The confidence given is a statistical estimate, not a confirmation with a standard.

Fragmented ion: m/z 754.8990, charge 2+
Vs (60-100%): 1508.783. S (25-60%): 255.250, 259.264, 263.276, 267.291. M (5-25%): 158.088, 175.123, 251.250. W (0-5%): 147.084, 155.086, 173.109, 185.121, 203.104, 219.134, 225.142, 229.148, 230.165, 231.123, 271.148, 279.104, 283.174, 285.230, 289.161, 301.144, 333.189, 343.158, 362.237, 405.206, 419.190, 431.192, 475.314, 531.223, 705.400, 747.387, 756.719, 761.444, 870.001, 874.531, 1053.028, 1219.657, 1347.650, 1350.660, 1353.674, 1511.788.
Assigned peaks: [(419.19, "y3"), (362.24, "b1"), (475.31, "b2"), (761.44, "b5"), (874.53, "b6"), (1219.66, "b9"), (1508.78, "parent")]
Possible identities:
  (tmtpro)-GITNALSEEDR | 85%
Modifications: a TMTpro tag on the N-terminus
Elemental formula: C56[13C]7H106N16[15N]2O24
Precursor error: +2.1 ppm
Explained intensity: 36%
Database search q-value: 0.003
Observed mass: 1507.783 Da
Specificity: one end was not made by the enzyme

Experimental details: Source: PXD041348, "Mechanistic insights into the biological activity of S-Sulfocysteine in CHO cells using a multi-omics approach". The sample is from Cricetulus griseus. Conditions of this sample: run type: fraction series; strain: CHO-K1 GS; material: cells; extract: tryptic peptides, high pH reversed-phase fraction; fraction: fraction 1. Protein cleavage by trypsin. For these measurements the instrument was timsTOF Pro.